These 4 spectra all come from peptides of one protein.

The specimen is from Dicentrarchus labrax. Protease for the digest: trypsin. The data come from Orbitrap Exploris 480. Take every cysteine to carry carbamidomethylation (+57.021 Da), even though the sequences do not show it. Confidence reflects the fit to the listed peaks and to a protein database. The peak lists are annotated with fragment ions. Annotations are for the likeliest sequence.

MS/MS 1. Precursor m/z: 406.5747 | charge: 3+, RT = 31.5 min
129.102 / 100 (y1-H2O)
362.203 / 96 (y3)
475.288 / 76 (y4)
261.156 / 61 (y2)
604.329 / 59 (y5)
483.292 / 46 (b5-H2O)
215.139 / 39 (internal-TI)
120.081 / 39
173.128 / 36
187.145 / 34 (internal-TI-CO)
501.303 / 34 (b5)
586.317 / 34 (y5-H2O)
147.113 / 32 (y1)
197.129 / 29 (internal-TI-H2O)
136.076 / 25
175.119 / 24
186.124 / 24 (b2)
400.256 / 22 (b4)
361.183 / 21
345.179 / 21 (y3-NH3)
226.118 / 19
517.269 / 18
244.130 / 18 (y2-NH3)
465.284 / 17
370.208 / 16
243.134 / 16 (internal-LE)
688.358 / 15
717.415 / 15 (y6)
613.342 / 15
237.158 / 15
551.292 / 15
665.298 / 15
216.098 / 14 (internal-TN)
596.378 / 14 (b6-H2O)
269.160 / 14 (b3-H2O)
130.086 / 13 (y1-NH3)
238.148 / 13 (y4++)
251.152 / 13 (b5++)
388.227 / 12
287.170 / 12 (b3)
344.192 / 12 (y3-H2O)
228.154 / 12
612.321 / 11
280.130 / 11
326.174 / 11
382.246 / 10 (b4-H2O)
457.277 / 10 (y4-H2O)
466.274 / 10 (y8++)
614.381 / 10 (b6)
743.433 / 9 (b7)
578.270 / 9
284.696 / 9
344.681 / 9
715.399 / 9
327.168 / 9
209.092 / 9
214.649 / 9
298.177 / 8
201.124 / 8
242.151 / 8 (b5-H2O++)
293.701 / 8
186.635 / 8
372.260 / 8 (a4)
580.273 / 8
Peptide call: GKTITLEITNK
Match confidence: confident

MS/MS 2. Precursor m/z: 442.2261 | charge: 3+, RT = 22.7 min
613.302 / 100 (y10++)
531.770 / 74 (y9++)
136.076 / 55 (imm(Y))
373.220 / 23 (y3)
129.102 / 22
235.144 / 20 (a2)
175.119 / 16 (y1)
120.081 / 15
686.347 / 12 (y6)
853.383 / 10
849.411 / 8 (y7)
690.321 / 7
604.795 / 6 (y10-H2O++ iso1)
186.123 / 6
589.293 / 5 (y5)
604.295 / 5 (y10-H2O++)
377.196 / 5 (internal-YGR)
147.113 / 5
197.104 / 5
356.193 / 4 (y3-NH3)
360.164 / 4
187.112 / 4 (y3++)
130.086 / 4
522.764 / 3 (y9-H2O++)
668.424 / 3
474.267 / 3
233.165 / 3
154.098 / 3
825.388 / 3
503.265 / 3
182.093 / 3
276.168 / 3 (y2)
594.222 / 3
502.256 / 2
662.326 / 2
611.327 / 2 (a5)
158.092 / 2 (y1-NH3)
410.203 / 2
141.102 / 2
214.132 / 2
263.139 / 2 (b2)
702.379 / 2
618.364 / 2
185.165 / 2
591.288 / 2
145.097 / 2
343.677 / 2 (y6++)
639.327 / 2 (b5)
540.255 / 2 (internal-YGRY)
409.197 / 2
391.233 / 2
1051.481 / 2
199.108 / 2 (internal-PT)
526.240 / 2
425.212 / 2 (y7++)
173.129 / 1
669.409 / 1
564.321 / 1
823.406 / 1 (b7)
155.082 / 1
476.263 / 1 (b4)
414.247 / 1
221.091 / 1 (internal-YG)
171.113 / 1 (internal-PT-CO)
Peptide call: VYGRYPSEPTR
Match confidence: confident

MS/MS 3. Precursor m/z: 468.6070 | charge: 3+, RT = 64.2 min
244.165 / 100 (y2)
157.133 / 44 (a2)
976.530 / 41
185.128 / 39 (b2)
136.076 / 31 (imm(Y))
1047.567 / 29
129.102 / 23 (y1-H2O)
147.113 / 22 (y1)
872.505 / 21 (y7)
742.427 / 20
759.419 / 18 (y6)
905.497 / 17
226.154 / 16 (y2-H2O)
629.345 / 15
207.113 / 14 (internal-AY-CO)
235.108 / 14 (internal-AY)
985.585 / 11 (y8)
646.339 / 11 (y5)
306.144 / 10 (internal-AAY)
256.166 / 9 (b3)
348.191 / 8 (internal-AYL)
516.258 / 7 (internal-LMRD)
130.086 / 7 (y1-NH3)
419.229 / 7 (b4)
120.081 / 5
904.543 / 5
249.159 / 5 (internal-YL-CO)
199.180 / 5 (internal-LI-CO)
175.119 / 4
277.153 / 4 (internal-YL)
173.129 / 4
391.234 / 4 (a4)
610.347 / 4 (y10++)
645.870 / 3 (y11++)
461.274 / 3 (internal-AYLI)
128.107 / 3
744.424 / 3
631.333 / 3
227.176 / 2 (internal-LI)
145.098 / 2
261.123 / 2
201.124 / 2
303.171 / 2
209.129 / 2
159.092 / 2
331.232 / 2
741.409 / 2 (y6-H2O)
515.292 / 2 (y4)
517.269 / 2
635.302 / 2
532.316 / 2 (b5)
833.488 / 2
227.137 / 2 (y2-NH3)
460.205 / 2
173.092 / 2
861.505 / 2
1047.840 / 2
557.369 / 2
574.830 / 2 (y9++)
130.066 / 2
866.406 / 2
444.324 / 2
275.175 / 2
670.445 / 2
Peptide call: LAAYLILMRDPK
Match confidence: confident

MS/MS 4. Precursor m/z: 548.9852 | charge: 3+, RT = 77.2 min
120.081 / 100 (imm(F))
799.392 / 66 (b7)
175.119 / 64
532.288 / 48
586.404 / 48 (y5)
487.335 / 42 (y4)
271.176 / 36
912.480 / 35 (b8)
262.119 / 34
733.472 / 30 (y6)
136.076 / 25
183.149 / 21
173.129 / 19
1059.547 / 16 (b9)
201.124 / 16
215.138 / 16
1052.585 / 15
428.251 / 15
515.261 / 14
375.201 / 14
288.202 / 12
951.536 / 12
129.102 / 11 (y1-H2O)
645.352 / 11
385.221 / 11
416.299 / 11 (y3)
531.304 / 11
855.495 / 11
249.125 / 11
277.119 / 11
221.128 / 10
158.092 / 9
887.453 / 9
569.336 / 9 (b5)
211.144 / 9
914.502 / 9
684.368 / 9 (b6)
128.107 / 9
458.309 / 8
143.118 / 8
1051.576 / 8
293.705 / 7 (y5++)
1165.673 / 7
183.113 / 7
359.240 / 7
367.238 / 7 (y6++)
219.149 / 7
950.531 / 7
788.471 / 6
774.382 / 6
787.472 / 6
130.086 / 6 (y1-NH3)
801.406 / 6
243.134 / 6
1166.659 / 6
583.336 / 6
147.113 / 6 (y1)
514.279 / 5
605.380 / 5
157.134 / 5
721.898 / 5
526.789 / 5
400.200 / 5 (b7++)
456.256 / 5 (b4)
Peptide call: GREILDDLFVALRK
Match confidence: confident

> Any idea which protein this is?
Vitellogenin domain-containing protein (pum2, A0A8C4GTF6).